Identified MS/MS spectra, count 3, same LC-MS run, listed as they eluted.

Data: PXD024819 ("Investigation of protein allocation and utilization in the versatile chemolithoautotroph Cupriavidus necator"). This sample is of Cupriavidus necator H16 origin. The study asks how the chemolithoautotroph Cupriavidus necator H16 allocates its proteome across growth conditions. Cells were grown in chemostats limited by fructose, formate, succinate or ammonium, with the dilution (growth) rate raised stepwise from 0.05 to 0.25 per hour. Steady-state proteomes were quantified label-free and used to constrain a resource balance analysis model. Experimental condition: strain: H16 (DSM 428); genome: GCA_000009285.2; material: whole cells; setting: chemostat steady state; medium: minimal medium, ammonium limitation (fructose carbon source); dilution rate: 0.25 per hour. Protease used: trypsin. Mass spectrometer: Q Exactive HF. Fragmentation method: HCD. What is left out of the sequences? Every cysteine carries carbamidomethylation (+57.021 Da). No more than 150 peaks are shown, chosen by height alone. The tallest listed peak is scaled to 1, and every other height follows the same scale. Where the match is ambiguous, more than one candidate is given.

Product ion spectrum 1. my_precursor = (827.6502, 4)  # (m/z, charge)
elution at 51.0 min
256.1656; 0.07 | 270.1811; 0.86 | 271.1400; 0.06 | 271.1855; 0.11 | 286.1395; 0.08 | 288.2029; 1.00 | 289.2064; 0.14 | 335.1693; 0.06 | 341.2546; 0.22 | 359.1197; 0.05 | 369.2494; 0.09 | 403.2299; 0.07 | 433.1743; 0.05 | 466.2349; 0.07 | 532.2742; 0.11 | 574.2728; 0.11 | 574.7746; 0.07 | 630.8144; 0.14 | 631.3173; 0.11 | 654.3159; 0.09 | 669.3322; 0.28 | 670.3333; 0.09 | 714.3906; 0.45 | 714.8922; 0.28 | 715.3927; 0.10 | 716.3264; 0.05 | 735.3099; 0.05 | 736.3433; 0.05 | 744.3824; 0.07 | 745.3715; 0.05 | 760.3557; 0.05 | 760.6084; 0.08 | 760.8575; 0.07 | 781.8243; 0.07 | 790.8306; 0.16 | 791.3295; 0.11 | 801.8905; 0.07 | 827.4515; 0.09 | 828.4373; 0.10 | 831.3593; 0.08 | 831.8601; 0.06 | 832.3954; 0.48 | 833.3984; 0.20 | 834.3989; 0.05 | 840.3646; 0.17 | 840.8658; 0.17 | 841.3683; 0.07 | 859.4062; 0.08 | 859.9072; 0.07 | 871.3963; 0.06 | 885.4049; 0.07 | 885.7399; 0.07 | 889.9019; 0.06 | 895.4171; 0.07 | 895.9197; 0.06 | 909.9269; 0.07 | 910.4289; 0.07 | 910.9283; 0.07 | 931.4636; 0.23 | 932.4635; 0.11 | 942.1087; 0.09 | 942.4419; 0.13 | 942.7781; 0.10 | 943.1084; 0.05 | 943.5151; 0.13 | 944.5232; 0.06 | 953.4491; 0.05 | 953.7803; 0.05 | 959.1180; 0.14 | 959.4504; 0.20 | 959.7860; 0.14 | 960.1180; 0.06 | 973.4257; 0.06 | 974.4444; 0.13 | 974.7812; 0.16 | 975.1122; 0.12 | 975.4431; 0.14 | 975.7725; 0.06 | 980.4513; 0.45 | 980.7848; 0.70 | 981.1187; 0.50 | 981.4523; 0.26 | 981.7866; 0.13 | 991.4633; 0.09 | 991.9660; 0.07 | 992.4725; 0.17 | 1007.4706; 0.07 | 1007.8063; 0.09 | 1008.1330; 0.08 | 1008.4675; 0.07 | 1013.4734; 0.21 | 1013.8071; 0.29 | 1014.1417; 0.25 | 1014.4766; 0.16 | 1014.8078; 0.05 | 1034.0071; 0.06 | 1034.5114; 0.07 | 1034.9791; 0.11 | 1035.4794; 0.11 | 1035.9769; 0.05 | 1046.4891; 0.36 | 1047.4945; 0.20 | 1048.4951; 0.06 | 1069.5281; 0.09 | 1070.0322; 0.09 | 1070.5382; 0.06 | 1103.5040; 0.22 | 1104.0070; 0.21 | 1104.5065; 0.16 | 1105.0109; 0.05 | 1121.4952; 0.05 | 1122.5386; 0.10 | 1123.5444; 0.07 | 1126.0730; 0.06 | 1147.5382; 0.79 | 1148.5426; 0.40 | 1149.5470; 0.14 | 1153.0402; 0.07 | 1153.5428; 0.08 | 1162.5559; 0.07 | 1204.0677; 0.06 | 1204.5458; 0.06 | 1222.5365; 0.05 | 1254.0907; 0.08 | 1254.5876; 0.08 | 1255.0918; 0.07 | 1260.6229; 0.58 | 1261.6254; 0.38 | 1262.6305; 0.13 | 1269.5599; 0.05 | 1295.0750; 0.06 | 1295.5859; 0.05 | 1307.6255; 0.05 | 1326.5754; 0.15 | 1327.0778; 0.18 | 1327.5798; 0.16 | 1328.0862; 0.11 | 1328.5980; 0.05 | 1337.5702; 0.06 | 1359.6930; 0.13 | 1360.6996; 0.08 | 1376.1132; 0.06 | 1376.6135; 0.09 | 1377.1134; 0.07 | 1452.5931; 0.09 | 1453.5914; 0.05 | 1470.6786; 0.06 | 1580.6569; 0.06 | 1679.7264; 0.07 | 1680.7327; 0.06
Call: LGVVN(+0.98)GLM(+15.99)TTVHSYTN(+0.98)DQVLTDVYHEDLR (0.95)
Modifications: deamidation on N5, oxidation on M8 and deamidation on N16 | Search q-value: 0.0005 | Precursor neutral mass: 3306.572 Da
Annotation:
GVV internal	256.1656
b3	270.1811
b3 13C	271.1855
N(+0.98)GL internal	286.1395
y2	288.2029
y2 13C	289.2064
y5^2	335.1693
a4	341.2546
N(+0.98)DQ internal	359.1197
b4	369.2494
y3	403.2299
N(+0.98)GLM(+15.99) internal	433.1743
y7^2	466.2349
y4	532.2742
y9^2	574.2728
y9^2 13C	574.7746
y10^2	630.8144
y10^2 13C	631.3173
y5	669.3322
y5 13C	670.3333
y12^2	744.3824
b14^2	745.3715
y26^4	760.3557
y26^4 13C	760.6084
y26^4 13C2	760.8575
y13^2	801.8905
y6	832.3954
y6 13C	833.3984
y6 13C2	834.3989
y14^2	859.4062
y14^2 13C	859.9072
y22^3	885.4049
y22^3 13C	885.7399
y15^2	909.9269
y15^2 13C	910.4289
y15^2 13C2	910.9283
y7	931.4636
y7 13C	932.4635
y24^3	942.1087
y24^3 13C	942.4419
y24^3 13C2	942.7781
y24^3 13C3	943.1084
y25^3	980.4513
y25^3 13C	980.7848
y25^3 13C2	981.1187
y25^3 13C3	981.4523
y16^2	991.4633
y16^2 13C	991.9660
b27^3	1007.4706
b27^3 13C	1007.8063
b27^3 13C2	1008.1330
b27^3 13C3	1008.4675
y26^3	1013.4734
y26^3 13C	1013.8071
y26^3 13C2	1014.1417
y26^3 13C3	1014.4766
y17^2	1034.9791
y17^2 13C	1035.4794
y17^2 13C2	1035.9769
y8	1046.4891
y8 13C	1047.4945
y8 13C2	1048.4951
y18^2	1103.5040
y18^2 13C	1104.0070
y18^2 13C2	1104.5065
y18^2 13C3	1105.0109
b21-18^2	1122.5386
y9	1147.5382
y9 13C	1148.5426
y9 13C2	1149.5470
y19^2	1153.0402
y19^2 13C	1153.5428
y21^2	1254.0907
y21^2 13C	1254.5876
y21^2 13C2	1255.0918
y10	1260.6229
y10 13C	1261.6254
y10 13C2	1262.6305
y11	1359.6930
y11 13C	1360.6996

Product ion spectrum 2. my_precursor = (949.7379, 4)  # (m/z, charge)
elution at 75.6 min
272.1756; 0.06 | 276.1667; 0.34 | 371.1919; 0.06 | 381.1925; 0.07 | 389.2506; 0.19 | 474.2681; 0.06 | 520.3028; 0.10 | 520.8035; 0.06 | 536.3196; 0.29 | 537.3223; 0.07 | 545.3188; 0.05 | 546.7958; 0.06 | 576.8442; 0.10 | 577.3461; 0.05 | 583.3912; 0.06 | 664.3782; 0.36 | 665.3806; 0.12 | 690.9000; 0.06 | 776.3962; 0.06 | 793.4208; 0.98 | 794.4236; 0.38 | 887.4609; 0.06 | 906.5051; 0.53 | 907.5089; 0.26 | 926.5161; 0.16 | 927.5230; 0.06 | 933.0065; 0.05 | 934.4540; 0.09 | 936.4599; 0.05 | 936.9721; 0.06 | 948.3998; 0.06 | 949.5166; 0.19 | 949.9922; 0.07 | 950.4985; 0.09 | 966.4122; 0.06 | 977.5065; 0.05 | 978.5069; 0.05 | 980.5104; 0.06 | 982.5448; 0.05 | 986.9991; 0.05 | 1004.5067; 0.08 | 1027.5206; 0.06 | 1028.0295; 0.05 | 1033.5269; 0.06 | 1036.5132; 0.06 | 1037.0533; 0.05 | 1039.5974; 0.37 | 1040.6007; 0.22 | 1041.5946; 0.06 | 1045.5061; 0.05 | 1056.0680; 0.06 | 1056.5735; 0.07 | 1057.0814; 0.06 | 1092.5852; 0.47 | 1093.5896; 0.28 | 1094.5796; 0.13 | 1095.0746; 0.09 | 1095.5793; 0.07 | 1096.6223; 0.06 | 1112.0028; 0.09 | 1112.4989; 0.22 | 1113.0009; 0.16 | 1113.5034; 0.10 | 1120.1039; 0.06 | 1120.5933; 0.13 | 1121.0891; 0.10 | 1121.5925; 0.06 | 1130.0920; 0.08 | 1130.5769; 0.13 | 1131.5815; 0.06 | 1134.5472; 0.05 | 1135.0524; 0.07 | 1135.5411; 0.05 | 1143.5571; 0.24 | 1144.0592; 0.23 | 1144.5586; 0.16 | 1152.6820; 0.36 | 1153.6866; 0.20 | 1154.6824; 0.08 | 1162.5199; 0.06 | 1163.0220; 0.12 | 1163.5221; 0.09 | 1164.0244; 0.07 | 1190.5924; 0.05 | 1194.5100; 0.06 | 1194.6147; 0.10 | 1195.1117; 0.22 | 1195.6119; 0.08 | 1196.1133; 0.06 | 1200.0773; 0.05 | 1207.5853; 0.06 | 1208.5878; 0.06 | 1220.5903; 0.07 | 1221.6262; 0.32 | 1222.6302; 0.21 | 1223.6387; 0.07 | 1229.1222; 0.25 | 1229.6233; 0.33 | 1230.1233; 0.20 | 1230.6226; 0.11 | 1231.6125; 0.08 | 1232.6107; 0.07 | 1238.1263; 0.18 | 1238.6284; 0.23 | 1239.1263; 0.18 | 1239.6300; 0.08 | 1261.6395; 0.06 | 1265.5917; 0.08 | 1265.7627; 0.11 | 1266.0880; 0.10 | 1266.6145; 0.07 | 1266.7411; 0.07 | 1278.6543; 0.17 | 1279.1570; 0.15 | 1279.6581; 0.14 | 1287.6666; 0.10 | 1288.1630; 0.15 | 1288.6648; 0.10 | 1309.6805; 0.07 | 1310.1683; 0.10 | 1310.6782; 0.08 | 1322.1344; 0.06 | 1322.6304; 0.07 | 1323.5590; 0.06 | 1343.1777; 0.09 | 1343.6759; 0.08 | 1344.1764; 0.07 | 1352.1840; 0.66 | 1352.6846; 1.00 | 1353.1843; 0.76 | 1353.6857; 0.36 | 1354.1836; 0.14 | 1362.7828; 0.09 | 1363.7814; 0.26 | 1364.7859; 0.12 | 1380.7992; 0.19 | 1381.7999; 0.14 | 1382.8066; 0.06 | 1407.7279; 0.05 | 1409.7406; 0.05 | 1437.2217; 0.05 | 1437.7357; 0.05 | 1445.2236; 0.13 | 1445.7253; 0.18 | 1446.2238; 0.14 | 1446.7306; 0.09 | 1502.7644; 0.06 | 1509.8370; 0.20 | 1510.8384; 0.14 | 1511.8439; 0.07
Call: LLLSRPDMLLLDEPTN(+0.98)HLDAESVEWLEQFLTR at M+1 (0.90)
Modifications: deamidation on N16 | Precursor neutral mass: 3794.922 Da (M+1 peak)
Annotation:
y2	276.1667
LEQ internal	371.1919
y3	389.2506
b9^2	520.3028
b9^2 13C	520.8035
y4	536.3196
y4 13C	537.3223
y8^2	546.7958
b10^2	576.8442
b10^2 13C	577.3461
b5	583.3912
y5	664.3782
y5 13C	665.3806
b12^2	690.9000
y6-17	776.3962
y6	793.4208
y6 13C	794.4236
y7	906.5051
y7 13C	907.5089
b8	926.5161
b8 13C	927.5230
b17^2	980.5104
b18^2	1037.0533
b9	1039.5974
b9 13C	1040.6007
y8	1092.5852
y8 13C	1093.5896
b19^2	1094.5796
b19^2 13C	1095.0746
b19^2 13C2	1095.5793
b20^2	1130.0920
y19-18^2	1134.5472
y19-18^2 13C	1135.0524
y19^2	1143.5571
y19^2 13C	1144.0592
y19^2 13C2	1144.5586
b10	1152.6820
b10 13C	1153.6866
b10 13C2	1154.6824
b21^2	1194.6147
b21^2 13C	1195.1117
b21^2 13C2	1195.6119
b21^2 13C3	1196.1133
y9	1221.6262
y9 13C	1222.6302
y9 13C2	1223.6387
b22-18^2	1229.1222
b22-18^2 13C	1229.6233
b22-18^2 13C2	1230.1233
b22-18^2 13C3	1230.6226
b22^2	1238.1263
b22^2 13C	1238.6284
b22^2 13C2	1239.1263
b22^2 13C3	1239.6300
y21^2	1265.5917
b11	1265.7627
y21^2 13C	1266.0880
b23-18^2	1278.6543
b23-18^2 13C	1279.1570
b23-18^2 13C2	1279.6581
b23^2	1287.6666
b23^2 13C	1288.1630
b23^2 13C2	1288.6648
y22^2	1322.1344
y22^2 13C	1322.6304
b24-18^2	1343.1777
b24-18^2 13C	1343.6759
b24-18^2 13C2	1344.1764
b24^2	1352.1840
b24^2 13C	1352.6846
b24^2 13C2	1353.1843
b24^2 13C3	1353.6857
b12-18	1362.7828
b12-18 13C	1363.7814
b12-18 13C2	1364.7859
b12	1380.7992
b12 13C	1381.7999
b12 13C2	1382.8066
y11	1407.7279
b25^2	1445.2236
b25^2 13C	1445.7253
b25^2 13C2	1446.2238
b25^2 13C3	1446.7306
b13	1509.8370
b13 13C	1510.8384
b13 13C2	1511.8439

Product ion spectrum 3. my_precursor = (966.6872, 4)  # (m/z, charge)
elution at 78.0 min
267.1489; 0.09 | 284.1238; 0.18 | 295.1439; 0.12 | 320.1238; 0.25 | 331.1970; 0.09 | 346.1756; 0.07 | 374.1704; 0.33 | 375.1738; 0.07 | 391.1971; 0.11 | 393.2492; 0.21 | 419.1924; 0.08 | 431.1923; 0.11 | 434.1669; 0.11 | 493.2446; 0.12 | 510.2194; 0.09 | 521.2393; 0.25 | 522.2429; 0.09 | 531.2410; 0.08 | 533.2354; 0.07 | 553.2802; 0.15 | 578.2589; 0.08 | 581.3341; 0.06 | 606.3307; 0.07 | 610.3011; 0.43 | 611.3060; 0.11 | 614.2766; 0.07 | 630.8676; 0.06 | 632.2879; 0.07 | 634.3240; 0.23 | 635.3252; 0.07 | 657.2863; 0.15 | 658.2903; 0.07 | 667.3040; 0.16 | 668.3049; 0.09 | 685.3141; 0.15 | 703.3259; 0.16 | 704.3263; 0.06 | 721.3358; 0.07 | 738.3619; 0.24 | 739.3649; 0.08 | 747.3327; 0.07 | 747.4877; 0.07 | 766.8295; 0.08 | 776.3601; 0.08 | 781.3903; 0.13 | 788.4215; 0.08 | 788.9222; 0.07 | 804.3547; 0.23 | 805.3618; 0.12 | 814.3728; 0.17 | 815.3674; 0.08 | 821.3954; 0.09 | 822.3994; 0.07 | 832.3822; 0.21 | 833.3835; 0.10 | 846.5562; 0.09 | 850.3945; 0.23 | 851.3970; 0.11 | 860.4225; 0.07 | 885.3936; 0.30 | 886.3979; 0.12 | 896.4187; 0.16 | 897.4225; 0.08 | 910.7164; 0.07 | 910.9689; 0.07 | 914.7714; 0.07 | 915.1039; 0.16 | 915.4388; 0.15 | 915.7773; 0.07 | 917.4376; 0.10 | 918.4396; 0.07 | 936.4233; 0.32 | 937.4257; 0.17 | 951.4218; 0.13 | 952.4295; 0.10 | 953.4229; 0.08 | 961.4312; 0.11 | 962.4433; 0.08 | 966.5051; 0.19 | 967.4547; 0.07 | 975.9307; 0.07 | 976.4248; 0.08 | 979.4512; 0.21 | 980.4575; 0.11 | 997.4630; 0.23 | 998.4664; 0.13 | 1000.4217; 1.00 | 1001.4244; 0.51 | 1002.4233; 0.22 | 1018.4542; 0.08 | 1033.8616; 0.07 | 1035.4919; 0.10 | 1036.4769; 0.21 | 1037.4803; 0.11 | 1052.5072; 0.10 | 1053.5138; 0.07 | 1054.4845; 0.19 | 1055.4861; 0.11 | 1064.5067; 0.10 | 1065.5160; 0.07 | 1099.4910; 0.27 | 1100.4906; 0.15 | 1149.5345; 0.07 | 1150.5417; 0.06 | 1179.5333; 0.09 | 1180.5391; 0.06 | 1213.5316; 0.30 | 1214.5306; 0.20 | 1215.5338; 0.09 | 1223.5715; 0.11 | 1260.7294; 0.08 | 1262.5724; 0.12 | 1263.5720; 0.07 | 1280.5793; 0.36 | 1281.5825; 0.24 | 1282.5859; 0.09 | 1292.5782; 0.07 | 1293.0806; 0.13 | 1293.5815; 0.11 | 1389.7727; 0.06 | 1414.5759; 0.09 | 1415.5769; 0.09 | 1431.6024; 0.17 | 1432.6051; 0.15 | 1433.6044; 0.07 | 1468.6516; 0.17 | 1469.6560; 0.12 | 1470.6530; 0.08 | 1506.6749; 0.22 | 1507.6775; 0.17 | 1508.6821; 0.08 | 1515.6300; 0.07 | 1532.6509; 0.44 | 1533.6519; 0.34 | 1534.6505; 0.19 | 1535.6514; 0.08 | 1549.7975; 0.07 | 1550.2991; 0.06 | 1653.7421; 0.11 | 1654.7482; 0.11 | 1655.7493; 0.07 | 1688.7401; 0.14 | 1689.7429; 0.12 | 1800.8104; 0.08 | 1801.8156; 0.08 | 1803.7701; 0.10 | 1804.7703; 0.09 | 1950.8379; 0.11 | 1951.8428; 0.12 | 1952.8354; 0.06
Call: STGLGDTAFFGPEPEFFIFDGVTW(+31.99)NVDM(+15.99)QGCFVK (0.90)
Modifications: dioxidation on W24 and oxidation on M28 | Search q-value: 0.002 | Precursor neutral mass: 3862.720 Da
Annotation:
FF-28 internal	267.1489
GPE internal	284.1238
FF internal	295.1439
TW(+31.99) internal	320.1238
PEF internal	374.1704
PEF internal 13C	375.1738
y3	393.2492
VTW(+31.99) internal	419.1924
FGPE internal	431.1923
TW(+31.99)N internal	434.1669
PEFF internal	521.2393
PEFF internal 13C	522.2429
b6	531.2410
VTW(+31.99)N internal	533.2354
y4	553.2802
y5	610.3011
y5 13C	611.3060
b7-18	614.2766
b7	632.2879
PEFFI internal	634.3240
PEFFI internal 13C	635.3252
b8-18	685.3141
b8	703.3259
b8 13C	704.3263
y6-17	721.3358
y6	738.3619
y6 13C	739.3649
PEPEFF internal	747.3327
y12^2	766.8295
PEFFIF internal	781.3903
y7-64	821.3954
a9	822.3994
b9-18	832.3822
b9-18 13C	833.3835
b9	850.3945
b9 13C	851.3970
y7	885.3936
y7 13C	886.3979
y8-64	936.4233
y8-64 13C	937.4257
y16^2	975.9307
y16^2 13C	976.4248
b10-18	979.4512
b10-18 13C	980.4575
b10	997.4630
b10 13C	998.4664
y8	1000.4217
y8 13C	1001.4244
y8 13C2	1002.4233
y9-64	1035.4919
b11-18	1036.4769
b11-18 13C	1037.4803
b11	1054.4845
b11 13C	1055.4861
y9	1099.4910
y9 13C	1100.4906
y10-64	1149.5345
y10-64 13C	1150.5417
y19^2	1179.5333
y10	1213.5316
y10 13C	1214.5306
y10 13C2	1215.5338
b13-18	1262.5724
b13-18 13C	1263.5720
b13	1280.5793
b13 13C	1281.5825
b13 13C2	1282.5859
y21^2	1292.5782
y21^2 13C	1293.0806
y21^2 13C2	1293.5815
y11-17	1414.5759
y11-17 13C	1415.5769
y11	1431.6024
y11 13C	1432.6051
y11 13C2	1433.6044
y12-64	1468.6516
y12-64 13C	1469.6560
y12-64 13C2	1470.6530
b15	1506.6749
b15 13C	1507.6775
b15 13C2	1508.6821
y12-17	1515.6300
y12	1532.6509
y12 13C	1533.6519
y12 13C2	1534.6505
y12 13C3	1535.6514
b16	1653.7421
b16 13C	1654.7482
b16 13C2	1655.7493
y14	1688.7401
y14 13C	1689.7429
b17	1800.8104
b17 13C	1801.8156
y15	1803.7701
y15 13C	1804.7703
y16	1950.8379
y16 13C	1951.8428
y16 13C2	1952.8354